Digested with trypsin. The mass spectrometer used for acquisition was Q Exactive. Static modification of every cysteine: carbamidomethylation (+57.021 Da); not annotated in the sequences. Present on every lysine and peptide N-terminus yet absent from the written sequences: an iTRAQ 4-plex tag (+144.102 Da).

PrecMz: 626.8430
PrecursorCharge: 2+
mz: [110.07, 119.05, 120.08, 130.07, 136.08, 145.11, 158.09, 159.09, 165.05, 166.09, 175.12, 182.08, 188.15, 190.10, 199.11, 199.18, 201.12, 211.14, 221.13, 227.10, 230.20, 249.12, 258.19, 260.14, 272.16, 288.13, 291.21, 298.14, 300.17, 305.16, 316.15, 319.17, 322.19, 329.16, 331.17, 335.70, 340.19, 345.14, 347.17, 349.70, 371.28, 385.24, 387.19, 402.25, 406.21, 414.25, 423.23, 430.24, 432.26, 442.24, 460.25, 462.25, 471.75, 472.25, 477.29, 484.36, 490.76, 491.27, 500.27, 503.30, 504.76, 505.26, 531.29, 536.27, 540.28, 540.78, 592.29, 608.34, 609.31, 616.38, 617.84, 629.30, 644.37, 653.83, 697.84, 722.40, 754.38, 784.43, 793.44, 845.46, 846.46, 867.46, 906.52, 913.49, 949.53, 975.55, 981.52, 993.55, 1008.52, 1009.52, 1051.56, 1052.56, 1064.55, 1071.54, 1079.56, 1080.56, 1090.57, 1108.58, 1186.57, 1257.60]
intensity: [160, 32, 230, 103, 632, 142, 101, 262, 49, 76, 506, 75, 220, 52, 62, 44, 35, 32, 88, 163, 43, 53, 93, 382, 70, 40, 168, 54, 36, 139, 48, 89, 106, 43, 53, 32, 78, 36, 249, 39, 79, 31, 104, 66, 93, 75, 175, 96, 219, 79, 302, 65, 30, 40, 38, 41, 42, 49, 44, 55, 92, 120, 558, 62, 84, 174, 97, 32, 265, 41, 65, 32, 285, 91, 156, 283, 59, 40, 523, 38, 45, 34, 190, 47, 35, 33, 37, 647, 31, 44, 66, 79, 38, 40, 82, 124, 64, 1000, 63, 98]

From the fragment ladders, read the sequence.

Charge 2+ and m/z 626.8430 put the neutral mass of the precursor at 1251.671 Da.

y-ion series, C-terminus onward, starting at 19.018 (water plus a proton):
y1 175.12: +156.10 = R
y2 322.19: +147.07 = F
y3 423.23: +101.04 = T
y4 609.31: +186.08 = W
y5 722.40: +113.09 = L/I
y6 793.44: +71.04 = A
y7 906.52: +113.08 = L/I
y8 993.55: +87.03 = S
Difference between MH+ and the last y ion: 259.13 = D with the terminal +144.10

Start at 1.007 (a proton) and follow the b series from the N-terminus:
b1 260.14: +259.13 = D with the terminal +144.10
b2 347.17: +87.03 = S
b3 460.25: +113.08 = L/I
b4 531.29: +71.04 = A
b5 644.37: +113.08 = L/I

This spectrum was matched to DSLALWTFR, which has a computed mass of 1251.673 Da. The steps do not tell L from I, so the letters chosen there are not shown by the ladders.

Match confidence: 99%
Assigned peaks: y1 175.12; y2 322.19; y3 423.23; y4 609.31; y4^2 305.16; y5 722.40; y6 793.44; y7 906.52; y8 993.55; b1 260.14; b2 347.17; b3 460.25; b4 531.29; b5 644.37; y1-NH3 158.09; y3-NH3 406.21; y4-NH3 592.29; y8-H2O 975.55; b2-H2O 329.16; b3-H2O 442.24; b7-H2O 913.49; a2 319.17; a3 432.26; a4 503.30; a5 616.38; p-H2O^2 617.84; internal SL 201.12; internal TF-CO 221.13; internal TF 249.12; internal SLA 272.16; internal WT 288.13; internal LW 300.17; internal SLAL 385.24; immonium F 120.08; immonium W 159.09; whole tag 145.11